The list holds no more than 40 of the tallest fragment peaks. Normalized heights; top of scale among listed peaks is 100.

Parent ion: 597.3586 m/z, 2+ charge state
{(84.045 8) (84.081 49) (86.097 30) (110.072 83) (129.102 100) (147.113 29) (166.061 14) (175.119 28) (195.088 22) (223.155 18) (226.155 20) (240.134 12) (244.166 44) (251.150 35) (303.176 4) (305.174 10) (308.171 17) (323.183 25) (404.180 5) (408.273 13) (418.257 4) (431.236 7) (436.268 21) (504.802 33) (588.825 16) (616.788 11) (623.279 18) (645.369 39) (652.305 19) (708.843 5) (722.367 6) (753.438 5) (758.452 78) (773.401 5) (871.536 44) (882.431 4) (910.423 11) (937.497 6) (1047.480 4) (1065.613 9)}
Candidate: KGHIITLQQR, probability 99%
Formula: C52H92N18O14; Calculated monoisotopic mass: 1192.7040 Da; Mass error: -1.2 ppm; Matched intensity: 63%; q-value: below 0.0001; Protein match: Structural maintenance of chromosomes protein 6 (Smc6, Q924W5); Position in protein: 685-694; Organism: Mus musculus; Order taken from the database: T6-L7
Assignments: Imm-Q-NH3 84.045 | Imm-K-NH3 84.081 | Imm-L/I 86.097 | Imm-H 110.072 | y1+ 175.119 | int GH 195.088 | int HI-CO 223.155 | int HI 251.150 | y2+ 303.176 | b3-H2O+ 305.174 | int GHI 308.171 | b3+ 323.183 | a4+ 408.273 | b4-H2O+ 418.257 | y3+ 431.236 | b4+ 436.268 | y8++ 504.802 | y5+ 645.369 | y6+ 758.452 | y7+ 871.536 | y9+ 1065.613

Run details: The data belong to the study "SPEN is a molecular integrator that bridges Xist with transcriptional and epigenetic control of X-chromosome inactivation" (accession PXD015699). Organism(s): Mus musculus. Conditions of this sample: material: nuclear extract; extract: GFP-trap immunoprecipitate. Protease: trypsin. The instrument in this experiment was Q Exactive HF-X; ions were fragmented by HCD.